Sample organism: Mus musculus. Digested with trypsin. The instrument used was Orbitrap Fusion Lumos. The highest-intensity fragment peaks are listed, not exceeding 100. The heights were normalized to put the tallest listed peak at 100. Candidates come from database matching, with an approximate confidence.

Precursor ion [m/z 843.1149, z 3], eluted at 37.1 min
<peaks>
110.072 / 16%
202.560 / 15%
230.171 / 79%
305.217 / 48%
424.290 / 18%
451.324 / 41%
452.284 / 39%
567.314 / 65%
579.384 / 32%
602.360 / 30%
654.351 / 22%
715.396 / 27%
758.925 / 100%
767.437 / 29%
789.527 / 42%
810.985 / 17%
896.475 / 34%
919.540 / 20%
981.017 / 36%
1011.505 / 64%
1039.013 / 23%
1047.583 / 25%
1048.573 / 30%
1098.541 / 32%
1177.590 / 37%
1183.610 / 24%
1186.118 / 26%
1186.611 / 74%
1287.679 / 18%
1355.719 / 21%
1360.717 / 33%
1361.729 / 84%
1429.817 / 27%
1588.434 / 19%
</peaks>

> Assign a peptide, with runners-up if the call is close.
[+304.2071]-FDSLEDSPEEREPLQK[+304.2071] (99%)

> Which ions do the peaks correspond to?
y1 (451.32), y2 (579.38), y4 (789.53), y7++ (602.36), y9 (1429.82), y10++ (758.93), y14++ (981.02), b1 (452.28), b2 (567.31), b3 (654.35), b4 (767.44), b5 (896.48), b6 (1011.51), b7 (1098.54), b15++ (1039.01), b8-H2O (1177.59), a1 (424.29), tag ion (305.22)